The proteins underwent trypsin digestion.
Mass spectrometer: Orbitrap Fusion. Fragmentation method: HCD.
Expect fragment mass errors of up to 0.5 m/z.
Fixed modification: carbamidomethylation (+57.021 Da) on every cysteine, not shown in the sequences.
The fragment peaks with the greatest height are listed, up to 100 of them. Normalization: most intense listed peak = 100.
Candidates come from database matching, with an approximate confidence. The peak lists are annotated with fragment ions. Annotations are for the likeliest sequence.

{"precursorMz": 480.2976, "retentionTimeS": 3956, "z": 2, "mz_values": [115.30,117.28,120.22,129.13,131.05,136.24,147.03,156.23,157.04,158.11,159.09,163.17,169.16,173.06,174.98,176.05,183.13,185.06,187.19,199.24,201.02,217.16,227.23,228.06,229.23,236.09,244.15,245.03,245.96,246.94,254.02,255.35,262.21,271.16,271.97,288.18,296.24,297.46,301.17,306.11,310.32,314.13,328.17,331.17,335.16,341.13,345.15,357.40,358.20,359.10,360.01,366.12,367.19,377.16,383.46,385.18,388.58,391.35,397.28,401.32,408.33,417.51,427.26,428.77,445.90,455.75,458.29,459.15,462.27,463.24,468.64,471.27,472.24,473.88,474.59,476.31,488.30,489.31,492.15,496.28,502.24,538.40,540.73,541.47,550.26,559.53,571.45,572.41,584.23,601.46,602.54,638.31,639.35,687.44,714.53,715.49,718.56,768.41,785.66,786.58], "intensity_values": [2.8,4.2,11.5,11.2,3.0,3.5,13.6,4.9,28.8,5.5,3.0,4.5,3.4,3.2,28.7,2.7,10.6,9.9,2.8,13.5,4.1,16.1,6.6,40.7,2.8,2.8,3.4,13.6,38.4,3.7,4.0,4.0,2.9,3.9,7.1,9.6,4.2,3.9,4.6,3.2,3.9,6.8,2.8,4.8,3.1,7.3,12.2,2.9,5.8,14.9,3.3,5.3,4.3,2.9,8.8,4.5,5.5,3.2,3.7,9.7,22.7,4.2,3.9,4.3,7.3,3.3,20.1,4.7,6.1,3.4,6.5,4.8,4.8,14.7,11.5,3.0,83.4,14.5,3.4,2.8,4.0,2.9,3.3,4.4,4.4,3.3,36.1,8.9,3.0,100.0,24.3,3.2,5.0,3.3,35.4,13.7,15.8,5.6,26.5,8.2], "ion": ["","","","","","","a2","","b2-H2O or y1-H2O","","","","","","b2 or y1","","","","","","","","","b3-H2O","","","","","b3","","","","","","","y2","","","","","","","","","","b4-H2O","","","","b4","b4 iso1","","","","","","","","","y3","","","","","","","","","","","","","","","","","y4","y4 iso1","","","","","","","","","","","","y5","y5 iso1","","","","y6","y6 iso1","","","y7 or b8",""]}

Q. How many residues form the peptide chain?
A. It has 9 residues.

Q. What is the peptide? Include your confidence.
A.
1. SSALISLLR | 99%

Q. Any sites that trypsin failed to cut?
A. None present.

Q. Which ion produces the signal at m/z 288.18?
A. The peak at m/z 288.18 is assigned to y2, which represents the last 2 residues (LR), charge 1+.

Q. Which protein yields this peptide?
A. Putative aliphatic sulfonates-binding protein (TK0001_2295, A0A2N9ANF3), residues 398 to 406 (not unique: other genes encoding it, 2).